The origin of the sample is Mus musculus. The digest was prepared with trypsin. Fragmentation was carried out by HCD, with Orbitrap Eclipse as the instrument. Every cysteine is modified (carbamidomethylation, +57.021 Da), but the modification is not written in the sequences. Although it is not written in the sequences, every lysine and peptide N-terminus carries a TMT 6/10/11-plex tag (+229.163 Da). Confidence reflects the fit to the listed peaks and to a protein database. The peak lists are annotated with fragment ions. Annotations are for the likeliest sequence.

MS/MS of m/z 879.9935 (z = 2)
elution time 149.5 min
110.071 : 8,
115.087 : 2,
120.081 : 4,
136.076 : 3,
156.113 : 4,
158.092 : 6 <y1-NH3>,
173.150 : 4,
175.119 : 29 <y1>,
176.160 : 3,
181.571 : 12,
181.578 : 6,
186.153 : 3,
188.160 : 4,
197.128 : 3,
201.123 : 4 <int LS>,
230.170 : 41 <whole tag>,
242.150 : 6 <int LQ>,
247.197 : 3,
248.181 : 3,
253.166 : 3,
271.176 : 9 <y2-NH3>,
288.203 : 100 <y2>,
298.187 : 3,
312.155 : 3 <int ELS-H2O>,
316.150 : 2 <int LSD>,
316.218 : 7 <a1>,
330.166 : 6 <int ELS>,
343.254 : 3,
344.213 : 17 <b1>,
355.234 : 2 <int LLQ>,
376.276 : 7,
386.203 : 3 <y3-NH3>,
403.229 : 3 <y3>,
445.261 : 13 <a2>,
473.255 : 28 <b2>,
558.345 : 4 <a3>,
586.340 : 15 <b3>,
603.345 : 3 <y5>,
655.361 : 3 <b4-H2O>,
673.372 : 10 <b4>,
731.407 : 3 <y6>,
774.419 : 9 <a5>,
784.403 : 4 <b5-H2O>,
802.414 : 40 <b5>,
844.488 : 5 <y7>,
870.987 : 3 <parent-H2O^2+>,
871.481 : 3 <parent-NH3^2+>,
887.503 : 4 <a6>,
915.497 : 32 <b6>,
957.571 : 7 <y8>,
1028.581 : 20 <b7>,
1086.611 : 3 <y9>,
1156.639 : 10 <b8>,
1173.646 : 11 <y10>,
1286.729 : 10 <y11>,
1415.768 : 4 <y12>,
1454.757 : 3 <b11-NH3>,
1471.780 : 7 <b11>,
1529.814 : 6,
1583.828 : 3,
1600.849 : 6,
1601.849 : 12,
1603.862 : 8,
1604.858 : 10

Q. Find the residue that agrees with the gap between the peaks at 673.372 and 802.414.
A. gap=129.042; residue=glutamate (E); residue mass=129.043

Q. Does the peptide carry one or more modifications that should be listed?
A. The answer is no.

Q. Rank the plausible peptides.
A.
1) NELSELLQLSDIR (99%)

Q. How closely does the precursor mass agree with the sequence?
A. The computed m/z is 879.9936; the error is therefore -0.1 ppm.

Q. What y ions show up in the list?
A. y1, y2, y3, y5, y6, y7, y8, y9, y10, y11 and y12.

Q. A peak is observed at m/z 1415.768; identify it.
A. The m/z 1415.768 peak is y12, meaning the last 12 residues (ELSELLQLSDIR), charge 1+.